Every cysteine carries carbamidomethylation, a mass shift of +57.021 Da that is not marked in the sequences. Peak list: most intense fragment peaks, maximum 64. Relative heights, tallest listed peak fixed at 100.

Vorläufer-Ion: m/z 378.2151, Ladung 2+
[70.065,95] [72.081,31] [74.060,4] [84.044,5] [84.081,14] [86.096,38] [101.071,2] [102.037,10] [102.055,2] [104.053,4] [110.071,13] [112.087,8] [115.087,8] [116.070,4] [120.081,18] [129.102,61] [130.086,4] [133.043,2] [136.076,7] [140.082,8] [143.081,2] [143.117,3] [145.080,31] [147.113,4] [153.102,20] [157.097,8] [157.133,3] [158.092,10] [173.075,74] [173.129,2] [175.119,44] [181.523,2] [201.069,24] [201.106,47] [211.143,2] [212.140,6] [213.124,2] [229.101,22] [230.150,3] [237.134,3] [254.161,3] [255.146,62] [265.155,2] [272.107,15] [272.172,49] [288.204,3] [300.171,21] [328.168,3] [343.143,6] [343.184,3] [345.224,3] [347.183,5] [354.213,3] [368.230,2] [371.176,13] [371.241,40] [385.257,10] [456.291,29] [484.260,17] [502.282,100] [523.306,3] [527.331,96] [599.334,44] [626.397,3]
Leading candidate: GVPMVPR
How sure: confident
Mods: none
Calculated monoisotopic mass: 754.4160 Da
Bonds covered: 5 of 6
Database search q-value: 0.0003
Protein match: Transmembrane protein (TGME49_237015, S8ET88)
Position in protein: 220-226
Protein's organism: Toxoplasma gondii
Observed mass: 754.416 Da
Order not shown by the fragments: G1-V2
Ion assignments: 502.282 y4 | 70.065 imm P | 255.146 y2-NH3 | 129.102 a2 | 272.172 y2 | 201.106 int PM-CO | 175.119 y1 | 599.334 y5 | 371.241 y3 | 72.081 imm V | 229.101 int PM | 300.171 y5^2+ | 484.260 b5 | 158.092 y1-NH3 | 112.087 imm R-NH3 | 157.097 b2 | 104.053 imm M | 354.213 y3-NH3 | 328.168 int VPM | 254.161 y2-H2O

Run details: Sampled organism(s): Toxoplasma gondii ME49. Sample conditions: strain: ME49; extract: in-gel tryptic digest. The protease here was trypsin. Measurements were performed with Orbitrap Eclipse as the instrument.